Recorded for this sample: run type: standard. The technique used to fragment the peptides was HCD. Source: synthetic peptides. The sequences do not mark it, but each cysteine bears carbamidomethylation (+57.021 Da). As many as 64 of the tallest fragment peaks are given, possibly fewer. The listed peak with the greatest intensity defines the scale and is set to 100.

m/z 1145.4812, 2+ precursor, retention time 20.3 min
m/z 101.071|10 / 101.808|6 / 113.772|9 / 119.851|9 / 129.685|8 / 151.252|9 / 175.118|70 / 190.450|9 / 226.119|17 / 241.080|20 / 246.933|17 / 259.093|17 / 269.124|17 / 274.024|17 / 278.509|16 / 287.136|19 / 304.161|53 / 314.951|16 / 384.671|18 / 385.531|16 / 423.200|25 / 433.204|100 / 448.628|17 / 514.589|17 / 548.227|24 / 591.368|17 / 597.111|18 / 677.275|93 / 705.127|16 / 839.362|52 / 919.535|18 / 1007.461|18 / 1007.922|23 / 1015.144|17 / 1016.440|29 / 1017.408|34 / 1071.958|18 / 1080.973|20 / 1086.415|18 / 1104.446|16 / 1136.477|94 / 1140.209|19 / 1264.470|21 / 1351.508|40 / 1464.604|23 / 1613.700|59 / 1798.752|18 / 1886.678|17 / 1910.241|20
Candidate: EEQPEGRLSCSPQDEDEER
P(correct): 99%
Share of listed intensity explained: 67% | Order not fixed by the main ion series: Q3-E5, G6-R7, P12-D14
Fragment matches: y3 (433.204), precursor-H2O++ (1136.477), y5 (677.275), y1 (175.118), b14 (1613.700), y2 (304.161), y14++ (839.362), y11 (1351.508), y8 (1017.408), y17++ (1016.440), y4 (548.227), y17-NH3++ (1007.922), y12 (1464.604), y10 (1264.470), y18++ (1080.973), b2-H2O (241.080), y2-NH3 (287.136), y18-H2O++ (1071.958), internal QP (226.119), b2 (259.093), y9 (1104.446), imm(Q) (101.071)